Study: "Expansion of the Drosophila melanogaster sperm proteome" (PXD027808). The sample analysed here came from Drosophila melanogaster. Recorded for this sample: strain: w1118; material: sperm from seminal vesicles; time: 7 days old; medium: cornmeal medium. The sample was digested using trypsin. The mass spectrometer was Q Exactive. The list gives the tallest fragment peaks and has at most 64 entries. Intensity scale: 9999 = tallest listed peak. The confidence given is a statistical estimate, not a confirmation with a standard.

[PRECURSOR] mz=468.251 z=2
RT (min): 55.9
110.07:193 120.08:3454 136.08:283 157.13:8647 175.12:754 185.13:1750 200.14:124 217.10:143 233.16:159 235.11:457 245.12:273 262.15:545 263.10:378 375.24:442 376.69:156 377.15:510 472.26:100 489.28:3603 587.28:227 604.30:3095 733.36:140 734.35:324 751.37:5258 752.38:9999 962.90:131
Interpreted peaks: 175.12 [y1] | 262.15 [y2] | 375.24 [y3] | 489.28 [y4] | 604.30 [y5] | 751.37 [y6] | 185.13 [b2] | 245.12 [y2-17] | 472.26 [y4-17] | 587.28 [y5-17] | 733.36 [y6-18] | 734.35 [y6-17] | 157.13 [a2] | 235.11 [FD-28 internal] | 263.10 [FD internal] | 377.15 [FDN internal] | 120.08 [imm. F]
Peptide call: AIFDNISR [99%]
Elemental formula: C41H66N12O13
Matched intensity: 73%
Backbone bonds with an ion: 6 of 7
Source protein: Dynein heavy chain at 16F (Dhc16F, Q9VWZ3)
Position in protein: 3288-3295
Observed mass: 934.487 Da